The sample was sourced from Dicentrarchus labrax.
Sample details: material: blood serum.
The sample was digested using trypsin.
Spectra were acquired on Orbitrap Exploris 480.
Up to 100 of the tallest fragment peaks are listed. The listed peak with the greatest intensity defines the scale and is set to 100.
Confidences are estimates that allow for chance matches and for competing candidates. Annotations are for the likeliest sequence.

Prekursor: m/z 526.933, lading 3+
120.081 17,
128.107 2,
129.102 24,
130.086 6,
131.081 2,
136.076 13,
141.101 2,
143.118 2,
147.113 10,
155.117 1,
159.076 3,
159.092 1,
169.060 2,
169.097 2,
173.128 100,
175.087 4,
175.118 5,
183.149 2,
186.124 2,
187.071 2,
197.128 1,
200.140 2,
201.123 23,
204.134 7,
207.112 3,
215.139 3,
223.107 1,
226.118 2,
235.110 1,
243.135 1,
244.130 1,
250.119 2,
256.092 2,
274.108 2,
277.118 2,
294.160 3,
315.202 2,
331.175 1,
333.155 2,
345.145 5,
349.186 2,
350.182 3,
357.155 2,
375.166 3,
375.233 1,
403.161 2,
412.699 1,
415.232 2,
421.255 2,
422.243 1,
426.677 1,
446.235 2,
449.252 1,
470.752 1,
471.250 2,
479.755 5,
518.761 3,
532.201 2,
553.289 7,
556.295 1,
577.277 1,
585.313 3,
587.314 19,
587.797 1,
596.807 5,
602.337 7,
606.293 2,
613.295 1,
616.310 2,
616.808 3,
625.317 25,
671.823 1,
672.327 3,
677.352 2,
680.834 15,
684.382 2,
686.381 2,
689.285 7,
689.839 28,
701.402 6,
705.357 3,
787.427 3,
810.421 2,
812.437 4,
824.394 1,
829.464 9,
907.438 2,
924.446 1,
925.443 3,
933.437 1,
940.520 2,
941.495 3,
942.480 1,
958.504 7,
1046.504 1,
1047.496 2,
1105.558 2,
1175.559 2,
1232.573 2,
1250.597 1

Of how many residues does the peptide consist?
14 residues in total.

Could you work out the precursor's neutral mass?
By the relation M = (m/z − 1.00728) × 3, M is 1577.777 Da.

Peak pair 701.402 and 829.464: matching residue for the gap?
Here the gap is 128.062, a match for glutamine (Q) with its residue mass of 128.059.

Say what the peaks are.
a2 at 173.128 | y12++ at 689.839 | y11++ at 625.317 | y1-H2O at 129.102 | b2 at 201.123 | F immonium at 120.081 | y12-H2O++ at 680.834 | y1 at 147.113 | y7 at 829.464 | y8 at 958.504 | y5 at 602.337 | y9++ at 553.289 | y2 at 204.134 | y6 at 701.402 | y1-NH3 at 130.086 | y10++ at 596.807 | y8++ at 479.755 | y7-NH3 at 812.437 | int SF-CO at 207.112 | int LE-CO at 215.139 | y5-NH3 at 585.313 | int EG-CO at 159.076 | y11-NH3++ at 616.808 | int EG-H2O at 169.060 | y7++ at 415.232 | y6-NH3 at 684.382 | int FE at 277.118 | y2-H2O at 186.124 | int EG at 187.071 | y4 at 446.235 | y11-H2O++ at 616.310 | y8-H2O++ isotope at 471.250 | y8-H2O++ at 470.752 | int SF at 235.110 | int LE at 243.135 | y10-H2O++ at 587.797

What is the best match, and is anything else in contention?
1) SLEGSFEQVRNQGK: high

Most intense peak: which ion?
The peak at m/z 173.128 belongs to a2, i.e. the first 2 residues (SL), charge 1+, minus CO.

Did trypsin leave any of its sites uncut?
The missed-cleavage count is 1, with no cut after R10.

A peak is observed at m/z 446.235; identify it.
m/z 446.235 is labelled y4, which refers to the last 4 residues (NQGK), charge 1+.